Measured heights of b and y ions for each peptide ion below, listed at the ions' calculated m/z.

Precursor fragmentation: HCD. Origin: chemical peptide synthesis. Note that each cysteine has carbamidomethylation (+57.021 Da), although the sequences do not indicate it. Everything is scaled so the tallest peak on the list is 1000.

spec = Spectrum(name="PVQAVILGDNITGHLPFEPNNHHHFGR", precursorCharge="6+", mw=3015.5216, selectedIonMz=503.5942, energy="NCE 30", peakList=[(175.12, 30, "y1"), (197.13, 60, "b2"), (232.14, 60, "y2"), (258.64, 30, "y4^2+"), (325.19, 420, "b3"), (327.17, 90, "y5^2+"), (372.51, 100, "y9^3+"), (379.21, 110, "y3"), (395.70, 60, "y6^2+"), (396.22, 700, "b4"), (452.72, 20, "y7^2+"), (495.29, 620, "b5"), (496.90, 160, "y12^3+"), (509.74, 70, "y8^2+"), (516.27, 220, "y4"), (558.27, 840, "y9^2+"), (580.28, 100, "y14^3+"), (599.29, 50, "y15^3+"), (608.38, 350, "b6"), (622.79, 70, "y10^2+"), (632.97, 200, "y16^3+"), (653.33, 200, "y5"), (670.67, 70, "y17^3+"), (696.32, 140, "y11^2+"), (708.68, 80, "y18^3+"), (744.85, 1000, "y12^2+"), (747.02, 20, "y19^3+"), (766.03, 200, "y20^3+"), (790.39, 60, "y6"), (801.39, 180, "y13^2+"), (803.72, 50, "y21^3+"), (904.43, 30, "y7"), (948.95, 60, "y16^2+"), (1115.52, 100, "y9")])

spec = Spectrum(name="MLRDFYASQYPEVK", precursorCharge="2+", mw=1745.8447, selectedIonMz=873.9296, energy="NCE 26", peakList=[(147.11, 180, "y1"), (245.13, 20, "b2"), (246.18, 520, "y2"), (401.23, 90, "b3"), (472.28, 1000, "y4"), (516.26, 90, "b4"), (556.76, 90, "b9^2+"), (635.34, 260, "y5"), (638.29, 100, "b10^2+"), (663.33, 30, "b5"), (686.82, 30, "b11^2+"), (751.34, 150, "b12^2+"), (763.40, 40, "y6"), (800.88, 90, "b13^2+"), (826.39, 110, "b6"), (850.43, 140, "y7"), (897.43, 170, "b7"), (921.47, 90, "y8"), (984.46, 90, "b8"), (1084.53, 90, "y9"), (1112.52, 400, "b9"), (1231.60, 90, "y10"), (1275.58, 960, "b10"), (1346.63, 40, "y11"), (1501.68, 300, "b12"), (1600.75, 80, "b13")])

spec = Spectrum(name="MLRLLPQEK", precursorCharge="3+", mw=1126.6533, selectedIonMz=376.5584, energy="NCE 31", peakList=[(147.11, 220, "y1"), (201.12, 70, "b3^2+"), (245.13, 30, "b2"), (251.14, 250, "y4^2+"), (257.66, 70, "b4^2+"), (276.16, 240, "y2"), (401.23, 710, "b3"), (404.21, 90, "y3"), (442.27, 70, "y7^2+"), (498.81, 350, "y8^2+"), (501.27, 1000, "y4"), (514.32, 470, "b4"), (614.35, 10, "y5"), (627.40, 180, "b5"), (852.51, 10, "b7")])

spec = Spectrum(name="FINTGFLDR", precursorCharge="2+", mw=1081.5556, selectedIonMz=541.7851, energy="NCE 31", peakList=[(175.12, 140, "y1"), (261.16, 210, "b2"), (290.15, 20, "y2"), (375.20, 60, "b3"), (403.23, 40, "y3"), (468.25, 10, "y8^2+"), (476.25, 10, "b4"), (533.27, 40, "b5"), (550.30, 60, "y4"), (607.32, 260, "y5"), (708.37, 230, "y6"), (822.41, 1000, "y7"), (935.49, 60, "y8")])

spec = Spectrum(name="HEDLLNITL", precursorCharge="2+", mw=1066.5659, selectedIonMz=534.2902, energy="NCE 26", peakList=[(132.10, 210, "y1"), (233.15, 570, "y2"), (267.11, 30, "b2"), (304.66, 70, "b5^2+"), (361.68, 110, "b6^2+"), (418.22, 90, "b7^2+"), (468.74, 360, "b8^2+"), (495.22, 100, "b4"), (608.30, 160, "b5"), (722.35, 1000, "b6"), (835.43, 760, "b7"), (936.48, 100, "b8")])

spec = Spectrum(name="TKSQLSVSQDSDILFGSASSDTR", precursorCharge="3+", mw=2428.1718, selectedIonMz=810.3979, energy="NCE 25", peakList=[(175.12, 42, "y1"), (230.15, 42, "b2"), (276.17, 111, "y2"), (464.21, 111, "y9^2+"), (478.23, 83, "y4"), (520.75, 56, "y10^2+"), (558.32, 83, "b5"), (565.26, 236, "y5"), (577.30, 28, "y11^2+"), (636.29, 194, "y6"), (638.80, 208, "b12^2+"), (645.36, 28, "b6"), (695.35, 139, "b13^2+"), (723.33, 250, "y7"), (744.43, 83, "b7"), (751.89, 125, "b14^2+"), (780.35, 1000, "y8"), (799.87, 28, "y15^2+"), (825.42, 56, "b15^2+"), (853.93, 28, "b16^2+"), (927.42, 847, "y9"), (932.97, 28, "b18^2+"), (959.52, 42, "b9"), (1040.50, 292, "y10"), (1153.58, 28, "y11"), (1276.60, 125, "b12"), (1389.69, 97, "b13"), (1502.77, 97, "b14")])

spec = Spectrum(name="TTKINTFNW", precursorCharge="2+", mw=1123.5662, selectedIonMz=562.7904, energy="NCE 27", peakList=[(203.10, 120, "b2"), (205.10, 1000, "y1"), (319.14, 360, "y2"), (331.20, 40, "b3"), (444.28, 120, "b4"), (460.75, 50, "b8^2+"), (461.74, 20, "y7^2+"), (466.21, 40, "y3"), (558.32, 90, "b5"), (659.37, 140, "b6"), (794.38, 20, "y6"), (806.44, 200, "b7"), (920.48, 370, "b8"), (922.48, 260, "y7"), (1023.53, 30, "y8")])

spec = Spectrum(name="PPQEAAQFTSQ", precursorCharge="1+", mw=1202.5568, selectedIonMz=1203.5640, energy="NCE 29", peakList=[(147.08, 30, "y1"), (195.11, 40, "b2"), (234.11, 40, "y2"), (323.17, 420, "b3"), (335.16, 50, "y3"), (452.21, 820, "b4"), (482.22, 70, "y4"), (523.25, 910, "b5"), (594.29, 1000, "b6"), (610.28, 90, "y5"), (681.32, 50, "y6"), (722.35, 950, "b7"), (752.36, 30, "y7"), (869.42, 610, "b8"), (881.40, 30, "y8"), (970.46, 390, "b9"), (1009.46, 100, "y9"), (1057.49, 240, "b10"), (1106.51, 310, "y10")])

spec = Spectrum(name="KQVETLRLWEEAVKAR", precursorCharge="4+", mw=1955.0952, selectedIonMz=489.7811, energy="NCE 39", peakList=[(175.12, 1000, "y1"), (187.63, 53, "y3^2+"), (237.16, 105, "y4^2+"), (243.14, 70, "b4^2+"), (246.16, 544, "y2"), (257.16, 53, "b2"), (272.68, 158, "y5^2+"), (337.20, 88, "y6^2+"), (356.23, 53, "b3"), (374.25, 1000, "y3"), (428.26, 35, "b7^2+"), (473.32, 562, "y4"), (534.30, 53, "y13^3+"), (544.36, 491, "y5"), (551.31, 53, "y9^2+"), (567.32, 53, "y14^3+"), (577.84, 70, "b9^2+"), (629.36, 123, "y10^2+"), (642.36, 211, "b10^2+"), (673.40, 333, "y6"), (685.90, 105, "y11^2+"), (736.42, 456, "y12^2+"), (791.93, 123, "b13^2+"), (800.94, 737, "y13^2+"), (802.44, 228, "y7"), (850.48, 211, "y14^2+"), (855.50, 53, "b7"), (988.52, 88, "y8"), (1101.61, 53, "y9")])

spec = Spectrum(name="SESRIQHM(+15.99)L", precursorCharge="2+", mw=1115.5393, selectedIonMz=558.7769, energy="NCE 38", peakList=[(132.10, 20, "y1"), (217.08, 110, "b2"), (279.14, 120, "y2"), (351.18, 40, "b6^2+"), (416.20, 50, "y3"), (419.71, 430, "b7^2+"), (450.74, 20, "y7^2+"), (460.22, 180, "b4"), (493.23, 60, "b8^2+"), (573.30, 110, "b5"), (701.36, 1000, "b6"), (838.42, 320, "b7"), (900.47, 10, "y7")])

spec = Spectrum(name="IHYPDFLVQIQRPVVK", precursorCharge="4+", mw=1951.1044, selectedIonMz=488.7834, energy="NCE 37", peakList=[(147.11, 300, "y1"), (200.14, 20, "y5^3+"), (246.18, 160, "y2"), (251.15, 680, "b2"), (299.71, 10, "y5^2+"), (313.65, 30, "b5^2+"), (363.73, 50, "y6^2+"), (414.21, 1000, "b3"), (420.28, 130, "y7^2+"), (442.30, 110, "y4"), (481.29, 30, "y12^3+"), (484.31, 270, "y8^2+"), (533.84, 390, "y9^2+"), (590.38, 90, "y10^2+"), (598.40, 130, "y5"), (626.29, 260, "b5"), (726.46, 320, "y6"), (773.36, 350, "b6"), (839.55, 450, "y7"), (886.45, 80, "b7"), (967.60, 170, "y8"), (1066.67, 30, "y9")])